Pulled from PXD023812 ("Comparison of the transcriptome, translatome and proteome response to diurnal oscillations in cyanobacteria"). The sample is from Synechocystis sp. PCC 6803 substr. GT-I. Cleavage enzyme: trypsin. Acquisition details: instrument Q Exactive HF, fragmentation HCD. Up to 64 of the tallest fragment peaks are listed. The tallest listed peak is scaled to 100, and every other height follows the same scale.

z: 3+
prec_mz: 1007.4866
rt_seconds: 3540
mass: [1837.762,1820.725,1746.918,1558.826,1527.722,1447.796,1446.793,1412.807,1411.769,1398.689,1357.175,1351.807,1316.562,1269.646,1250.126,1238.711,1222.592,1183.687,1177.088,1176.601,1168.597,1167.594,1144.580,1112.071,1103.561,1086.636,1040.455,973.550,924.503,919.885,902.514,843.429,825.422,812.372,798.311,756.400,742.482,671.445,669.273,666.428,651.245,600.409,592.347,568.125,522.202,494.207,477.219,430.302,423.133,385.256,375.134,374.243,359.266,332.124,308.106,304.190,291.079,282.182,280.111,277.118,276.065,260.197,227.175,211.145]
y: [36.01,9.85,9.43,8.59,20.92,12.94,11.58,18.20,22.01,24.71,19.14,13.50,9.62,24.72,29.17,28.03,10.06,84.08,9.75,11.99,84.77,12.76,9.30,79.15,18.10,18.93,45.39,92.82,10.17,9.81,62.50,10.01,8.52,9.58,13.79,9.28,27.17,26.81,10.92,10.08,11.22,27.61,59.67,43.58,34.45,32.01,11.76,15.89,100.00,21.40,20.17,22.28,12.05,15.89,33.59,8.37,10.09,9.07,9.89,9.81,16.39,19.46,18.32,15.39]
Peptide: FC[Carbamidomethyl]DVFEPGNHASTFGGNPLAC[Carbamidomethyl]AAGLAVLK (0.99)
Mods: carbamidomethylation on C2 and carbamidomethylation on C21 | Cleavages seen: 17 of 28 | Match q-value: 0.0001 | Residues the ladder does not order: F1-C2, P7-A11, S12-F14, G15-N17, G24-L25, L28-K29
Identified fragments: 423.13 = b3, 973.55 = y10, 1183.69 = y12, 1112.07 = y23++, 902.51 = y9, 592.35 = y12++, 1837.76 = b17, 522.20 = b4, 308.11 = b2, 494.21 = a4, 1250.13 = y25++, 600.41 = y6, 742.48 = y8, 671.45 = y7, 1411.77 = y15, 375.13 = C[Carbamidomethyl]DV internal, 260.20 = y2, 1357.18 = y27++, 1086.64 = y11, 1103.56 = y23-NH3++, 276.07 = C[Carbamidomethyl]D internal, 430.30 = y4, 211.15 = PL internal, 798.31 = b6, 1167.59 = y24-H2O++, 359.27 = y3, 1176.60 = y24++, 477.22 = PGNHA internal, 669.27 = b5, 280.11 = a2, 1820.73 = b17-NH3, 277.12 = FE internal, 1746.92 = y18, 282.18 = PLA internal
Likely co-fragmented peptide: ILFLEETPDLSQQDPIR (2+), giving 227.18 = b2, 374.24 = b3, 385.26 = y3, 756.40 = y6, 843.43 = y7, 1168.60 = y10, 1269.65 = y11, 1398.69 = y12, 1527.72 = y13